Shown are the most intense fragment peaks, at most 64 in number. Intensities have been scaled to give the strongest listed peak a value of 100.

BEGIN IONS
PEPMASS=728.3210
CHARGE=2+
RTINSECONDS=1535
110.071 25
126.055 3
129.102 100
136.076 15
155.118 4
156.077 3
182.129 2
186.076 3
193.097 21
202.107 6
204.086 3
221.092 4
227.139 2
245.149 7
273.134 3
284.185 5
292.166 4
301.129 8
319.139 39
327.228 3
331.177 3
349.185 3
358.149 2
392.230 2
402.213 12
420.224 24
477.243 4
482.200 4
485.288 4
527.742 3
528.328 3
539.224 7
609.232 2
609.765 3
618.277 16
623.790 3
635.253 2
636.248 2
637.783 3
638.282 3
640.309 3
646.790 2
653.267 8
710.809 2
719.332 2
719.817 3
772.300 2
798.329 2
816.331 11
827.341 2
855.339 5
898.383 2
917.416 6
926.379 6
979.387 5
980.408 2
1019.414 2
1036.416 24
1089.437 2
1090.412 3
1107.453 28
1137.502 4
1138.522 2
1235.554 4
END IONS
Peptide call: GYKAGYYNGYHY
Assignment confidence: confident, 99%
Modified residues: none
Molecular formula: C70H86N16O19
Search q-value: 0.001
Protein's organism: Diaphorina citri
Stretches of unproven order: G1-Y2
Fragment matches: 110.071 [immonium H]; 136.076 [immonium Y]; 193.097 [a(2)]; 221.092 [b(2)]; 292.166 [int(YK)]; 301.129 [y(2)-H2O]; 319.139 [y(2)]; 331.177 [b(3)-H2O]; 349.185 [b(3)]; 358.149 [int(GYH)]; 392.230 [a(4)]; 402.213 [b(4)-H2O]; 420.224 [b(4)]; 477.243 [b(5)]; 482.200 [y(3)]; 539.224 [y(4)]; 609.765 [y(10)-NH3²⁺]; 618.277 [y(10)²⁺]; 637.783 [b(11)²⁺]; 638.282 [b(11)²⁺ 13C]; 640.309 [b(6)]; 653.267 [y(5)]; 816.331 [y(6)]; 917.416 [b(8)]; 979.387 [y(7)]; 1036.416 [y(8)]; 1107.453 [y(9)]; 1137.502 [b(10)]; 1235.554 [y(10)]

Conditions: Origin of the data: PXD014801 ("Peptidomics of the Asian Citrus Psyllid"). The biological source of the sample is Diaphorina citri. Take into account that no protease digestion was applied to these peptides. The mass spectrometer used for acquisition was Orbitrap Fusion Lumos.